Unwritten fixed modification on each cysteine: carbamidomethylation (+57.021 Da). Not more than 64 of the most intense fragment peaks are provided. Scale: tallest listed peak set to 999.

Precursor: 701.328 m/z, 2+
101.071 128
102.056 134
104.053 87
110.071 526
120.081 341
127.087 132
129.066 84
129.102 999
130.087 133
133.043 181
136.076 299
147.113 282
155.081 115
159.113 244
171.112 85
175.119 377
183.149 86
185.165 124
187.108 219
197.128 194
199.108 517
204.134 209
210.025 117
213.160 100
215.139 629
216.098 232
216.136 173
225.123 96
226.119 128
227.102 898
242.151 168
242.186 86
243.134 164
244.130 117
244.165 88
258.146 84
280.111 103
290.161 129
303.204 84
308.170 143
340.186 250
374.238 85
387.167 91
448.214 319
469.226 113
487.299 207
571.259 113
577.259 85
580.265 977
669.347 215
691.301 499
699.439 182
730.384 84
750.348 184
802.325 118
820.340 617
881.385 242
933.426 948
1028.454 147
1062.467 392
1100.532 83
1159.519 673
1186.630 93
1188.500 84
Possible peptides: unknown
Observed mass: 1400.641 Da

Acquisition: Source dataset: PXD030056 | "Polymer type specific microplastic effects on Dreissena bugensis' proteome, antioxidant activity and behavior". The biological material was derived from Dreissena rostriformis bugensis. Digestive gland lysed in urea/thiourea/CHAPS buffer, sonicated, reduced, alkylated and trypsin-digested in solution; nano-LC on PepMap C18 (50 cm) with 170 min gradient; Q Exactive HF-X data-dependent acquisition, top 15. Recorded for this sample: material: digestive gland. Proteins were cut into peptides with trypsin. The mass spectrometer was Q Exactive HF-X.